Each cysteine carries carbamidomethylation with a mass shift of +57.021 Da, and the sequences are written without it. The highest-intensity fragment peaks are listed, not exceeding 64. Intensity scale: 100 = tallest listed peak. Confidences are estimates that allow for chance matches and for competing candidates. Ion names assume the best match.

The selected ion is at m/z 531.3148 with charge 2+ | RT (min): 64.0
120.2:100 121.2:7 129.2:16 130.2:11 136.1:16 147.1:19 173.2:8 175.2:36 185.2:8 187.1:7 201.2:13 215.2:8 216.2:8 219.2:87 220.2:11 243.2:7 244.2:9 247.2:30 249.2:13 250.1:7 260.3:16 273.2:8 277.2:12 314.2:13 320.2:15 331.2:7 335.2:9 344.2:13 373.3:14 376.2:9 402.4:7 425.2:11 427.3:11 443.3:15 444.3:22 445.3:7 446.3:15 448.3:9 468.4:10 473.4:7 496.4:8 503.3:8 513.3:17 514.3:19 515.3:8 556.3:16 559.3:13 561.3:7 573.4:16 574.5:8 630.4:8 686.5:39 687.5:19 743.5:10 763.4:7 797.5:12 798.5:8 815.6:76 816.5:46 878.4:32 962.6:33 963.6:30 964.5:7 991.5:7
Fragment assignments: 147.1 [y1], 260.3 [y2], 373.3 [y3], 444.3 [y4], 573.4 [y5], 686.5 [y6], 815.6 [y7], 962.6 [y8], 247.2 [b2], 376.2 [b3], 129.2 [y1-H2O], 243.2 [y2-NH3], 427.3 [y4-NH3], 556.3 [y5-NH3], 797.5 [y7-H2O], 219.2 [a2], 120.2 [immonium F], 445.3 [y4 isotope], 574.5 [y5 isotope], 687.5 [y6 isotope], 816.5 [y7 isotope]
Sequence: VFELEALLK (firm)
PTMs: none; Mass error: -1.7 ppm; Backbone bonds with an ion: 8 of 8; Neutral mass: 1060.615 Da

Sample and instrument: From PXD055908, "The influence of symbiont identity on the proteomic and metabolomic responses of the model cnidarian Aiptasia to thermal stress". The sample originates from Exaiptasia diaphana. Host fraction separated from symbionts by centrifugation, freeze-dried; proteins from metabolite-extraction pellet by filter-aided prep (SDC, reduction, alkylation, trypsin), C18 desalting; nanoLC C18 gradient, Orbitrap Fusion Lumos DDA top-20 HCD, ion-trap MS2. Sample details: material: host tissue fraction (symbionts removed). Proteolysis was carried out with trypsin. Fragment spectra were generated by HCD and measured on Orbitrap Fusion Lumos. Expect fragment mass errors of up to 0.5 m/z.